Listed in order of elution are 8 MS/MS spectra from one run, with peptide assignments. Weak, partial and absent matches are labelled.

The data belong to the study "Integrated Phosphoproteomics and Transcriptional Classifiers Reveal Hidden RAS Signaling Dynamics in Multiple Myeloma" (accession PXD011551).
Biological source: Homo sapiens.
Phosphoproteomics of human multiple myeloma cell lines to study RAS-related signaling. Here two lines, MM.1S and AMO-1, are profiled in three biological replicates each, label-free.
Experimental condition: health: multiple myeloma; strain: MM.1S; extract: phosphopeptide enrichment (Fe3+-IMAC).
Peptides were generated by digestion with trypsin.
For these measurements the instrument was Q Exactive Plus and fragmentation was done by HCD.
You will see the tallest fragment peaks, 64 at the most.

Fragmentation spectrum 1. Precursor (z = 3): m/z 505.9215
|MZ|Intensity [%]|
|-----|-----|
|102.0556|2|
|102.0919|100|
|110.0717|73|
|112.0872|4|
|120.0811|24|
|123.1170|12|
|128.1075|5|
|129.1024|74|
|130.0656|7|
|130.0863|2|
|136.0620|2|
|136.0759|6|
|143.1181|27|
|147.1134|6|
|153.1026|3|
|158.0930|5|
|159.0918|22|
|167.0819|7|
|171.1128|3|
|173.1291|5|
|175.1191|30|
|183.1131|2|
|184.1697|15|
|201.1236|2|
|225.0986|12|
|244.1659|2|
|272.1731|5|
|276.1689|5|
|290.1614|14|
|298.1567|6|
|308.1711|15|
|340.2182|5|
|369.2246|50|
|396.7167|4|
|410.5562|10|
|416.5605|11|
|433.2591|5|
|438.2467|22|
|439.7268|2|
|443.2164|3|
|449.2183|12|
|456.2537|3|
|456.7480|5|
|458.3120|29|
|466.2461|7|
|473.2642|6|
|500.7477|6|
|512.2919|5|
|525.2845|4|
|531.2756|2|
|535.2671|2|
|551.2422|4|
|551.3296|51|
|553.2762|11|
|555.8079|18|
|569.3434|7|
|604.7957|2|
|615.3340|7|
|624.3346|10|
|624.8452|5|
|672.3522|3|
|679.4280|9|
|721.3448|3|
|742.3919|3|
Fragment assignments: 175.1191 y1 | 272.1731 y2 | 369.2246 y3 | 604.7957 y10²⁺ | 449.2183 y11³⁺ | 171.1128 b2 | 308.1711 b3 | 553.2762 b6 | 158.0930 y1-NH3 | 438.2467 y4-H3PO4 | 551.3296 y5-H3PO4 | 276.1689 y5-H3PO4²⁺ | 679.4280 y6-H3PO4 | 340.2182 y6-H3PO4²⁺ | 433.2591 y7-H3PO4²⁺ | 512.2919 y9-H3PO4²⁺ | 555.8079 y10-H3PO4²⁺ | 624.3346 y11-H3PO4²⁺ | 153.1026 b2-H2O | 290.1614 b3-H2O | 535.2671 b6-H2O | 721.3448 b7-H2O | 525.2845 b10-H3PO4²⁺ | 143.1181 a2 | 473.2642 parent-H3PO4³⁺ | 225.0986 int(HS) | 110.0717 immonium H | 112.0872 immonium R-NH3 | 159.0918 immonium W
Top hit: GIHSGTWKLS[Phospho]PPR
Confidence: 99%
Calculated monoisotopic mass: 1514.7395 Da | Cleavages seen: 6 of 12 | Stretches of unproven order: G1-I2, S4-T6, W7-S10

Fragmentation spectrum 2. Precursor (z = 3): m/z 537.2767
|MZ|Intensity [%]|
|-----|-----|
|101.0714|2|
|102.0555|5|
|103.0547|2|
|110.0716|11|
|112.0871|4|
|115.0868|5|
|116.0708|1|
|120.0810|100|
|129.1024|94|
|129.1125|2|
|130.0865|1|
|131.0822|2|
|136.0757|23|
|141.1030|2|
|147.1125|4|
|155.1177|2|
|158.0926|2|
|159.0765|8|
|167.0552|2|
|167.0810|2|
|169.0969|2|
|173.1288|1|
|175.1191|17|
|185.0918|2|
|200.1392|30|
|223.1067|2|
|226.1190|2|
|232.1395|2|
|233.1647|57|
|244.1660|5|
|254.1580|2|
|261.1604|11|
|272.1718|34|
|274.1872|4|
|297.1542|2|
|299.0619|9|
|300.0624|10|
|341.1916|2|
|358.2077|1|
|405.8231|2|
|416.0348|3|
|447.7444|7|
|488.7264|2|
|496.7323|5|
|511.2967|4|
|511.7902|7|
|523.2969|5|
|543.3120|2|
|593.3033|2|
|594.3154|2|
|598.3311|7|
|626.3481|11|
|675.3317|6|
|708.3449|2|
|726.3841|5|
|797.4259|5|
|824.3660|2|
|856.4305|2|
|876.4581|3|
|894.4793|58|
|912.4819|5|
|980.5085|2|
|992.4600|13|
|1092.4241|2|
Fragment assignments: 175.1191 y1 | 272.1718 y2 | 824.3660 y8 | 992.4600 y10 | 496.7323 y10²⁺ | 675.3317 y14²⁺ | 261.1604 b2 | 358.2077 b7²⁺ | 158.0926 y1-NH3 | 341.1916 y3-H3PO4 | 511.2967 y5-H3PO4 | 598.3311 y6-H3PO4 | 726.3841 y8-H3PO4 | 797.4259 y9-H3PO4 | 894.4793 y10-H3PO4 | 447.7444 y10-H3PO4²⁺ | 511.7902 y11-H3PO4²⁺ | 626.3481 y14-H3PO4²⁺ | 233.1647 a2 | 131.0822 int(SA-CO) | 141.1030 int(PA-CO) | 159.0765 int(SA) | 169.0969 int(PA) | 200.1392 int(AK) | 226.1190 int(PAG) | 297.1542 int(PAGA) | 112.0871 immonium R-NH3 | 120.0810 immonium F | 129.1125 immonium R
Top hit: FLSAAKPAGASGLS[Phospho]PR
Confidence: 95%
Calculated monoisotopic mass: 1608.8025 Da | Cleavages seen: 6 of 15 | Stretches of unproven order: F1-L2, S3-K6, G9-S14

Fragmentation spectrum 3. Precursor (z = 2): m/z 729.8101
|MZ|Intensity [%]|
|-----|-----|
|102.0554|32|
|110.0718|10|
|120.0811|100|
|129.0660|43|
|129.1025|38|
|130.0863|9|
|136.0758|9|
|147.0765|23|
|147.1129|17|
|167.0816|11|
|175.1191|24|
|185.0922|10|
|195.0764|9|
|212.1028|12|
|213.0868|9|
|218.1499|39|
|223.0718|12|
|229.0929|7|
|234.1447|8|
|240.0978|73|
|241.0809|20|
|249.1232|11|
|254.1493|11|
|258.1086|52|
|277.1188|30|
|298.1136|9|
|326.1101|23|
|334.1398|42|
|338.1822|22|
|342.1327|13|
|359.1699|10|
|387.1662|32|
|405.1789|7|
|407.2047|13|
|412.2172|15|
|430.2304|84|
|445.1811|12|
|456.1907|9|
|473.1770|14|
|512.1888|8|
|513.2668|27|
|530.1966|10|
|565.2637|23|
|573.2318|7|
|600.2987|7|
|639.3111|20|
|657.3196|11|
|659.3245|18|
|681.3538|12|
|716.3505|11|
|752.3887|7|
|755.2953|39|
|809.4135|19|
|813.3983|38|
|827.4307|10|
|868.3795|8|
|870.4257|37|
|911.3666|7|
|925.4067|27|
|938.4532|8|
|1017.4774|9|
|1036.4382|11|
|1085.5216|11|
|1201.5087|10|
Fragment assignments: 147.1129 y1 | 218.1499 y2 | 430.2304 y4 | 755.2953 y7 | 868.3795 y8 | 925.4067 y9 | 1201.5087 y11 | 258.1086 b2 | 405.1789 b3 | 129.1025 y1-H2O | 130.0863 y1-NH3 | 412.2172 y4-H2O | 513.2668 y5-H3PO4 | 600.2987 y6-H3PO4 | 657.3196 y7-H3PO4 | 827.4307 y9-H3PO4 | 1036.4382 y10-H2O | 240.0978 b2-H2O | 241.0809 b2-NH3 | 387.1662 b3-H2O | 573.2318 b5-H2O | 102.0554 a1 | 185.0922 int(PD-CO) | 213.0868 int(PD) | 249.1232 int(FE-CO) | 277.1188 int(FE) | 334.1398 int(FEG) | 120.0811 immonium F
Top hit: EQFEGLGST[Phospho]PDAK
Confidence: 90%
Runners-up: EQFEGLGS[Phospho]TPDAK [10%]
Positional isomers that this scan does not fully resolve.
Calculated monoisotopic mass: 1457.6076 Da | Cleavages seen: 8 of 12 | Stretches of unproven order: E1-Q2, G7-T9, P10-D11

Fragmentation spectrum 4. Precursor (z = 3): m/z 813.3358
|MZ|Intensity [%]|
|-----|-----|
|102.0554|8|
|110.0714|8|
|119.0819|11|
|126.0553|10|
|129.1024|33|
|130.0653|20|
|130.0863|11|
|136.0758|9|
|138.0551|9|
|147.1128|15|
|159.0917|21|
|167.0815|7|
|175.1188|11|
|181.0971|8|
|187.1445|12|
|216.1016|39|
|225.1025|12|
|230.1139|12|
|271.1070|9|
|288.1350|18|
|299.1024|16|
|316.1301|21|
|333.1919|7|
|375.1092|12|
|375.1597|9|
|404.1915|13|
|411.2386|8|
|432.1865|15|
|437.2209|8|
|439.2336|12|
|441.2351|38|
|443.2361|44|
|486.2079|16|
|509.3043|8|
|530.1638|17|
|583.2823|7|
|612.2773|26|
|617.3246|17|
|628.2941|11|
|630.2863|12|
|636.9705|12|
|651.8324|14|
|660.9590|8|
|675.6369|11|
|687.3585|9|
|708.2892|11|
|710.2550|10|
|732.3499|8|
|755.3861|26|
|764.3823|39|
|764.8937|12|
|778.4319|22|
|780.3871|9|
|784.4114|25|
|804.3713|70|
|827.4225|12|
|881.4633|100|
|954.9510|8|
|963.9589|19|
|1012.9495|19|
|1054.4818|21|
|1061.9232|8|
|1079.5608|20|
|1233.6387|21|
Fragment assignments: 147.1128 y1 | 333.1919 y2 | 583.2823 y4 | 1054.4818 y9 | 1061.9232 y18²⁺ | 708.2892 y18³⁺ | 316.1301 b2 | 129.1024 y1-H2O | 130.0863 y1-NH3 | 1012.9495 y18-H3PO4²⁺ | 288.1350 a2 | 102.0554 immonium E | 110.0714 immonium H | 136.0758 immonium Y | 159.0917 immonium W
Top hit: WEPGSVRHST[Phospho]S[Phospho]PASSEYSWK
Confidence: 30%
Runners-up: WEPGSVRHS[Phospho]TS[Phospho]PASSEYSWK [25%]; WEPGS[Phospho]VRHSTS[Phospho]PASSEYSWK [20%]; WEPGSVRHS[Phospho]T[Phospho]SPASSEYSWK [5%]
Positional isomers that this scan does not fully resolve.

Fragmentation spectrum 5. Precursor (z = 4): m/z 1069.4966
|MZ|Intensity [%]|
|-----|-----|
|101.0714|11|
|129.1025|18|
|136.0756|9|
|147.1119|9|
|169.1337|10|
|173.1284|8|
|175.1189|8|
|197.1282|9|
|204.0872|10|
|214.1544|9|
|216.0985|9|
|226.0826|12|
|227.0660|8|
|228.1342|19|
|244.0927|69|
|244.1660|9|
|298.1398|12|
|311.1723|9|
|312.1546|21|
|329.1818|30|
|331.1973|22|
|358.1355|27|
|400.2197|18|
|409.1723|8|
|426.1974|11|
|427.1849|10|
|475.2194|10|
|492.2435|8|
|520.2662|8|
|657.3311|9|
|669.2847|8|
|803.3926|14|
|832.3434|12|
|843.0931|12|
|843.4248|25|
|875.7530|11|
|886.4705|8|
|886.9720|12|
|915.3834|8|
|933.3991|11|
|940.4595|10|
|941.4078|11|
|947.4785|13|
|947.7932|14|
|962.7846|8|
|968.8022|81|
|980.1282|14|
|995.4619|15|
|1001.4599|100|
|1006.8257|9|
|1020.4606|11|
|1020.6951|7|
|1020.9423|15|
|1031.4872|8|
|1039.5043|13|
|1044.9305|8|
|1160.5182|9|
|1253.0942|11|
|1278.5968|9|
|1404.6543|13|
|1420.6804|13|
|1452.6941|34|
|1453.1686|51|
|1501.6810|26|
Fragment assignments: 147.1119 y1 | 331.1973 y3 | 941.4078 y8 | 1404.6543 y24²⁺ | 1453.1686 y25²⁺ | 1501.6810 y26²⁺ | 1001.4599 y26³⁺ | 244.0927 b2 | 358.1355 b3 | 669.2847 b6 | 832.3434 b7 | 933.3991 b8 | 1160.5182 b10 | 129.1025 y1-H2O | 400.2197 y4-H3PO4 | 329.1818 y6-H3PO4²⁺ | 843.4248 y8-H3PO4 | 1452.6941 y26-H3PO4²⁺ | 226.0826 b2-H2O | 227.0660 b2-NH3 | 915.3834 b8-H2O | 216.0985 a2 | 169.1337 int(PV-CO) | 197.1282 int(PV) | 228.1342 int(VQ) | 311.1723 int(NPV) | 312.1546 int(PVD) | 426.1974 int(NPVD) | 475.2194 int(PVDY) | 492.2435 int(YTVQ) | 101.0714 immonium Q | 136.0756 immonium Y
Top hit: NENPVDYTVQIPPSTTYAITPM[Oxidation]KRPMEEDGEEKS[Phospho]PSK
Confidence: 50%
Runners-up: NENPVDYTVQIPPSTTYAITPMKRPM[Oxidation]EEDGEEKS[Phospho]PSK [40%]
Positional isomers that this scan does not fully resolve.

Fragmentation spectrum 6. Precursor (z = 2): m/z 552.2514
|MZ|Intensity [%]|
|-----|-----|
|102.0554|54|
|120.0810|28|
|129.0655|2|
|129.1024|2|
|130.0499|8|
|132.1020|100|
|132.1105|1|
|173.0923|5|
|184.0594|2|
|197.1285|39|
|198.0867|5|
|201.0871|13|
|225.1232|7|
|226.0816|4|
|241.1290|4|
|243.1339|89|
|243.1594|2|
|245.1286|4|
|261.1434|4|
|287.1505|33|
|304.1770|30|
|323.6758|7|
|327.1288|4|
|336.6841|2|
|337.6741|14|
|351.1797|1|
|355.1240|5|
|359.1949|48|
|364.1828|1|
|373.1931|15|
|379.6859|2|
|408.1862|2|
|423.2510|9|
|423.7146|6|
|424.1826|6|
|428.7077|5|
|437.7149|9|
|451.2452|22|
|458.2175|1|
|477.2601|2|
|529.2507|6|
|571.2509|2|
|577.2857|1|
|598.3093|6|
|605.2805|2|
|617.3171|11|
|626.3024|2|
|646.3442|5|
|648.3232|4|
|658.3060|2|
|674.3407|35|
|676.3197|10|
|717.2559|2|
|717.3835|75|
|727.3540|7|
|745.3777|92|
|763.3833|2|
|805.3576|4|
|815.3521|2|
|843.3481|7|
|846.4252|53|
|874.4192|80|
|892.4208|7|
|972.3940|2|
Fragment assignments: 132.1020 y1 | 261.1434 y2 | 304.1770 b2 | 451.2452 b3 | 843.3481 b7 | 972.3940 b8 | 243.1339 y2-H2O | 458.2175 y5-H3PO4 | 287.1505 b2-NH3 | 617.3171 b5-H3PO4 | 674.3407 b6-H3PO4 | 337.6741 b6-H3PO4²⁺ | 745.3777 b7-H3PO4 | 373.1931 b7-H3PO4²⁺ | 874.4192 b8-H3PO4 | 437.7149 b8-H3PO4²⁺ | 423.2510 a3 | 129.0655 int(GA) | 173.0923 int(AE-CO) | 201.0871 int(AE) | 245.1286 int(FP) | 102.0554 immonium E | 120.0810 immonium F
Top hit: FRFPS[Phospho]GAEL
Confidence: 99%
Calculated monoisotopic mass: 1102.4849 Da | Cleavages seen: 4 of 8 | Stretches of unproven order: F1-R2, P4-A7

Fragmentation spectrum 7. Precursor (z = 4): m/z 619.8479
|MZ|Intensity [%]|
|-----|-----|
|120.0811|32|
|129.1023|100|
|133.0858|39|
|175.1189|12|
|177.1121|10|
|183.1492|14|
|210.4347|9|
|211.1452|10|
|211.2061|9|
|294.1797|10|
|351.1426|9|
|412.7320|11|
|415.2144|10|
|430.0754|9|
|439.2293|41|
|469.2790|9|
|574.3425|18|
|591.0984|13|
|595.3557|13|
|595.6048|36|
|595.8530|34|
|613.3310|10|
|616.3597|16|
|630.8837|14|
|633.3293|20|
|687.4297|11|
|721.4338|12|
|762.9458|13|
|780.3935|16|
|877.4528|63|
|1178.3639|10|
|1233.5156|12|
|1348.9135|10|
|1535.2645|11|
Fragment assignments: 175.1189 y1 | 633.3293 y6 | 780.3935 y7 | 877.4528 y8 | 439.2293 y8²⁺ | 616.3597 y11²⁺ | 721.4338 y13²⁺ | 613.3310 b5 | 762.9458 y14-H3PO4²⁺ | 469.2790 b8-H3PO4²⁺ | 574.3425 b10-H3PO4²⁺ | 630.8837 b11-H3PO4²⁺ | 687.4297 b12-H3PO4²⁺ | 595.3557 parent-H3PO4⁴⁺ | 183.1492 int(PL-CO) | 211.1452 int(PL) | 120.0811 immonium F
Top hit: REVEVKLT[Phospho]PLILKPFGNSISR
Confidence: 99%
Calculated monoisotopic mass: 2475.3614 Da | Cleavages seen: 7 of 20 | Stretches of unproven order: R1-V5, K6-T8, P9-L10, I11-K13, G16-S20

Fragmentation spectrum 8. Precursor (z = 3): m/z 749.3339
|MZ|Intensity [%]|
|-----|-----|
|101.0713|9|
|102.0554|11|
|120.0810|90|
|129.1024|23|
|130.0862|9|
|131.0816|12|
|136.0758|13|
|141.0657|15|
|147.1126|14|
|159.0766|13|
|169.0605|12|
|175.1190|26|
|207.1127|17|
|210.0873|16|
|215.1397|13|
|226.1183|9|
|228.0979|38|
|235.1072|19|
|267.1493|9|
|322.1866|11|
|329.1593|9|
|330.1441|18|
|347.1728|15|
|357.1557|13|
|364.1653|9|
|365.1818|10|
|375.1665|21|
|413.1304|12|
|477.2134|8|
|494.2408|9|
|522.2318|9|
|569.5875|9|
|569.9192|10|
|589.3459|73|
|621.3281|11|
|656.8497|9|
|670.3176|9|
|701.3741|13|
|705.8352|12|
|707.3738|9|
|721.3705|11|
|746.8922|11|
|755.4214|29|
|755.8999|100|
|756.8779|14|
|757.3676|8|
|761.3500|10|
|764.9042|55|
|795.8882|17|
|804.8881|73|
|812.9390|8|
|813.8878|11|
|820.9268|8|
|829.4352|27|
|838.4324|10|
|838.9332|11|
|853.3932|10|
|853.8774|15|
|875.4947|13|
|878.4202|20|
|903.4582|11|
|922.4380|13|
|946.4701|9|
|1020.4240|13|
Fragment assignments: 175.1190 y1 | 322.1866 y2 | 589.3459 y5 | 853.3932 y7 | 853.8774 y15²⁺ | 159.0766 b2 | 755.4214 y7-H3PO4 | 670.3176 y12-H3PO4²⁺ | 705.8352 y13-H3PO4²⁺ | 804.8881 y15-H3PO4²⁺ | 878.4202 y16-H3PO4²⁺ | 141.0657 b2-H2O | 228.0979 b3-H2O | 375.1665 b4-H2O | 522.2318 b5-H2O | 131.0816 a2 | 207.1127 int(SF-CO) | 235.1072 int(SF) | 120.0810 immonium F
Top hit: GTSFFPTAGGFRS[Phospho]PS[Phospho]PGLFR
Confidence: 90%
Calculated monoisotopic mass: 2244.9759 Da | Cleavages seen: 6 of 19 | Stretches of unproven order: G1-T2, S3-F5, P6-S13, P14-S15, P16-L18